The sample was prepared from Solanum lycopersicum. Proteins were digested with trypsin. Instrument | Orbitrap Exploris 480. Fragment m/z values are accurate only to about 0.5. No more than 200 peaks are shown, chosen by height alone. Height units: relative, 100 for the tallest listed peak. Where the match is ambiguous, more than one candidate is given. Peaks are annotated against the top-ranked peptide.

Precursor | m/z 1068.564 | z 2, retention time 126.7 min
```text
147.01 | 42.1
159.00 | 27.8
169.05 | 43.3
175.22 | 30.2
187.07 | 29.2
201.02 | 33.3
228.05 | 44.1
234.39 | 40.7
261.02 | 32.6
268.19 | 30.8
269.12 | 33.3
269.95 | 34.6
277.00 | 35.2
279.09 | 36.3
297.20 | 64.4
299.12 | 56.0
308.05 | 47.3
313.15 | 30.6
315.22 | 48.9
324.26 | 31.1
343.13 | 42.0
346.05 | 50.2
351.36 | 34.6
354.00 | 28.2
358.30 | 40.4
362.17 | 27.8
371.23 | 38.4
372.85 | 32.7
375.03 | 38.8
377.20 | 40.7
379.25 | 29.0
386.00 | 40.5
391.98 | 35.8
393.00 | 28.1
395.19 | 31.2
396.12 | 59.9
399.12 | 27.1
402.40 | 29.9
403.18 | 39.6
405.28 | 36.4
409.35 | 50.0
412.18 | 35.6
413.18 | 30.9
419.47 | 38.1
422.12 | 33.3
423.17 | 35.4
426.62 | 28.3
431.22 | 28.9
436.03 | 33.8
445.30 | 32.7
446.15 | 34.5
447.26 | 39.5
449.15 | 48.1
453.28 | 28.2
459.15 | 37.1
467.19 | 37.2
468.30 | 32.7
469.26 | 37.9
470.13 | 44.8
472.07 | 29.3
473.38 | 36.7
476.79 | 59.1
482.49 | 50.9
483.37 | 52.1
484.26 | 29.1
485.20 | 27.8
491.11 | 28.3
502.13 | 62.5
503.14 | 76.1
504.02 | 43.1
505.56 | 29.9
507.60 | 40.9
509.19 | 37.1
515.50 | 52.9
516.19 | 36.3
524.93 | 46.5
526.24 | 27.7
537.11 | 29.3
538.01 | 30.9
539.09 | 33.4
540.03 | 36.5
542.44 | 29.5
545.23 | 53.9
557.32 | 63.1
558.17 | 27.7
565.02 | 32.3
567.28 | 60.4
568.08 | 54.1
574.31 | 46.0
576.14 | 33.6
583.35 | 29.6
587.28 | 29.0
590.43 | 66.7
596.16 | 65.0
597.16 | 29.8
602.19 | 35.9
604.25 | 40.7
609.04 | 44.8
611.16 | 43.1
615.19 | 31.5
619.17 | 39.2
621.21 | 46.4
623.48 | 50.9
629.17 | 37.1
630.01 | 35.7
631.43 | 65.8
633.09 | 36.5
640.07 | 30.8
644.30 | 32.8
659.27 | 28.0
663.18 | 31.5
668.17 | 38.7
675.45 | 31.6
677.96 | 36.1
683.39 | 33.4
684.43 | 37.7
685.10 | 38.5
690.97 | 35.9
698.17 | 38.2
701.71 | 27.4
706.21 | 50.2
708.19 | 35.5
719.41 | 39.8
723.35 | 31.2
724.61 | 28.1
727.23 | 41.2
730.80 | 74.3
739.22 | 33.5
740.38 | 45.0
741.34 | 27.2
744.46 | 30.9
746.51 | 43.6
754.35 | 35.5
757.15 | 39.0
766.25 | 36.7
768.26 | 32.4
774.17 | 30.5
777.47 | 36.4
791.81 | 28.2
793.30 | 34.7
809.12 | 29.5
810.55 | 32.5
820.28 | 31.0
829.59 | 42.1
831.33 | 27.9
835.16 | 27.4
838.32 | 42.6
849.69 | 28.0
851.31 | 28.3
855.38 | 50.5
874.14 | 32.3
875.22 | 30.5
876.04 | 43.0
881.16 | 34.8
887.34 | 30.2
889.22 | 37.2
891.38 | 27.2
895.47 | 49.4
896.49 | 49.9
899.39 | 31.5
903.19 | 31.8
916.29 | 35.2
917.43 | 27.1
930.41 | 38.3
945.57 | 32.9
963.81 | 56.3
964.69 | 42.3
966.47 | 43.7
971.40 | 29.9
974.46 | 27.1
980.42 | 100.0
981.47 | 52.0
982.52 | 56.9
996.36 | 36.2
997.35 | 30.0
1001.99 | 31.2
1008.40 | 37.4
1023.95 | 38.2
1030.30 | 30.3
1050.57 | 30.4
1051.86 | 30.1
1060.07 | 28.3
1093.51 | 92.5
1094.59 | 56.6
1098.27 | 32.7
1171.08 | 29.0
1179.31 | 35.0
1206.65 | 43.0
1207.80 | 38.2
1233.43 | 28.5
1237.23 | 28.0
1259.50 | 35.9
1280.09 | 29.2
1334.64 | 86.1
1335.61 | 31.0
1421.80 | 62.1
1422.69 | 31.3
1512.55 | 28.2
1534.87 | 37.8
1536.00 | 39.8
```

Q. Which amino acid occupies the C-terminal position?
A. Residue: lysine (K).

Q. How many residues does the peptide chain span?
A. 20 residues.

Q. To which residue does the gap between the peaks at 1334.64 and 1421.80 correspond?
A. The gap equals 87.16 and corresponds to serine (S), which has a residue mass of 87.03.

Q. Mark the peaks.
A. {"147.01": "y1 +K", "502.13": "y5", "631.43": "y6 +E", "980.42": "y9 +SYV", "1093.51": "y10 +L", "1206.65": "y11 +L", "1334.64": "y12 +Q", "1421.80": "y13 +S", "1534.87": "y14 +L", "974.46": "y18++", "375.03": "b4", "503.14": "b5 +Q", "602.19": "b6 +V", "930.41": "b9 +LSQ", "981.47": "y9 iso1", "1094.59": "y10 iso1", "1207.80": "y11 iso1", "1335.61": "y12 iso1", "1422.69": "y13 iso1", "1536.00": "y14 iso1"}

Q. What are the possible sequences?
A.
1) TSEGQVLSQLLSYVENLGAK | confident

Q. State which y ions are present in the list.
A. y1, y5, y6, y9, y10, y11, y12, y13, y14 and y18.

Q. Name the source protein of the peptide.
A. V-type proton ATPase subunit S1/VOA1 transmembrane domain-containing protein (LOC101267442, A0A3Q7EDE4), residues 214 to 233.